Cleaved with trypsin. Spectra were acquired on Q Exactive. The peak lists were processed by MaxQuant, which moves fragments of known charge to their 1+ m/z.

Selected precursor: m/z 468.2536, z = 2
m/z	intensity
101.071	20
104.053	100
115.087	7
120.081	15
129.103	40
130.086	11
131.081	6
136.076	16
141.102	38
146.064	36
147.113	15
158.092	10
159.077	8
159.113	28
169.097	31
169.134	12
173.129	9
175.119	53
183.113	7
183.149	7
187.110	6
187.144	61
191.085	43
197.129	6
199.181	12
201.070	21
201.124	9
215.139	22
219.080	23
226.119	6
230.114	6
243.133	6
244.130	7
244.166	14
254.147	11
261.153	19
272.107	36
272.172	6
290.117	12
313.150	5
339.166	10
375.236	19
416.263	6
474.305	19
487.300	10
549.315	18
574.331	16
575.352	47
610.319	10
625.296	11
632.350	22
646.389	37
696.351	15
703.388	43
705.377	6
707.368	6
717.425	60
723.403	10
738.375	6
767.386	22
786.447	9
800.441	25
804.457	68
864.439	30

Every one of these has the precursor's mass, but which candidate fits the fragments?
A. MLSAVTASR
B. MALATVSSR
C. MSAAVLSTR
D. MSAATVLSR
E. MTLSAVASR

The answer is D.

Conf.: 0.99
Peak identities: immonium M at 104.053, y8 at 804.457, y7 at 717.425, y1 at 175.119, y5 at 575.352, a2 at 191.085, y6 at 646.389, b3-H2O at 272.107, b2 at 219.080, b2-H2O at 201.070, y3 at 375.236, y4 at 474.305, b3 at 290.117, y1-NH3 at 158.092, y8-H2O at 786.447, int TV-CO at 173.129, int TV at 201.124, int SA at 159.077, int TV-H2O at 183.113, int AAT at 244.130, int AAT-H2O at 226.119, int SA-CO at 131.081, int SAA at 230.114